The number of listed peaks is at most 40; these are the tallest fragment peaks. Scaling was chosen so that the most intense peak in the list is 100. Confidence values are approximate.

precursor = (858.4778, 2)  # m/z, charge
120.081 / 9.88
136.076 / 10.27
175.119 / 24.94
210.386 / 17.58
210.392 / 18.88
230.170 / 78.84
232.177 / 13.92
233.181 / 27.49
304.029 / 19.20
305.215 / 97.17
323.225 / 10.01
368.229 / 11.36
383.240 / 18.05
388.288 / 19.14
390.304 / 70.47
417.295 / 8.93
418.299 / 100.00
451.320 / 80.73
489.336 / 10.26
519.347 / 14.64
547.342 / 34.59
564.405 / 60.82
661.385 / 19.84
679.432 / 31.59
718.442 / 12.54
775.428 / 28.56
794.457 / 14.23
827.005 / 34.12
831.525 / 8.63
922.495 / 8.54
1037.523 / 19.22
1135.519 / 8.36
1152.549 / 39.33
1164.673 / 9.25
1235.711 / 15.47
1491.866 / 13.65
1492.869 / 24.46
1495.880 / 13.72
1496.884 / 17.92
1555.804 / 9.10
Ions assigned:
mz,ion
418.299,b1
305.215,cleaved tag
451.320,y1
390.304,a1
564.405,y2
1152.549,b7
547.342,b2
679.432,y3
775.428,b4
661.385,b3
1037.523,b6
519.347,a2
794.457,y4
120.081,Imm-F
922.495,b5
1135.519,b7-NH3
Top candidate: (+304.21)-LENNFDDIK(+304.21), probability 0.99
PTMs: a TMTpro tag on the N-terminus and a TMTpro tag on K9; Molecular formula: C64[13C]14H124N14[15N]4O24; Calculated mass: 1714.9387 Da; Error: +1.4 ppm; Intensity explained: 59%; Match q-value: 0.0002; Residues whose order the peaks leave open: none

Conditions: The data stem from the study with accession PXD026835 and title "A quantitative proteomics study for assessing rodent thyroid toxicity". Taxonomy: Rattus norvegicus. Protease for the digest: trypsin. Spectra from Q Exactive HF, fragmentation method HCD.